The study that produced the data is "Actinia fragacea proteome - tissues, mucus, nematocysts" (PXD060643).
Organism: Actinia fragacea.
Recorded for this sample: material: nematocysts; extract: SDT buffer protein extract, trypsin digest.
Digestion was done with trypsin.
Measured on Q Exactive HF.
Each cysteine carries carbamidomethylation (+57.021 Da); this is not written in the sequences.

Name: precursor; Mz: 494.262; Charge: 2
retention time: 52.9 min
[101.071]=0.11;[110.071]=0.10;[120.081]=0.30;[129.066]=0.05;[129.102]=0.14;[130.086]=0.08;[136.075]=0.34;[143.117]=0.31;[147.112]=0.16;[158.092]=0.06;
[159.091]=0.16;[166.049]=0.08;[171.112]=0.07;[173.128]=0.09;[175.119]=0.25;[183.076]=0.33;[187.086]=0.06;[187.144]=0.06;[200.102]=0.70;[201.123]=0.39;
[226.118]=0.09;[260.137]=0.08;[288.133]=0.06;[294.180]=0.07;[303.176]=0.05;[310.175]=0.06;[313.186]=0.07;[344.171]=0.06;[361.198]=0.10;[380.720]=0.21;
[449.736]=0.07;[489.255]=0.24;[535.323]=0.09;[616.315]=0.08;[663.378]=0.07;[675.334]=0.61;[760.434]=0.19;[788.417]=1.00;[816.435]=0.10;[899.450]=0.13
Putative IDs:
  AQLWQWR | 0.99
Modifications: none | Chemical formula: C47H66N14O10 | Explained intensity: 53% | Bonds covered: 5 of 6 | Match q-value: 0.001
Fragment matches: 175.119 [y1 +R], 361.198 [y2 +W], 489.255 [y3 +Q], 675.334 [y4 +W], 788.417 [y5 +L], 200.102 [b2 +AQ], 313.186 [b3 +L], 158.092 [y1-NH3], 344.171 [y2-NH3], 899.450 [y6-NH3], 183.076 [b2-NH3], 101.071 [immonium Q], 159.091 [immonium W]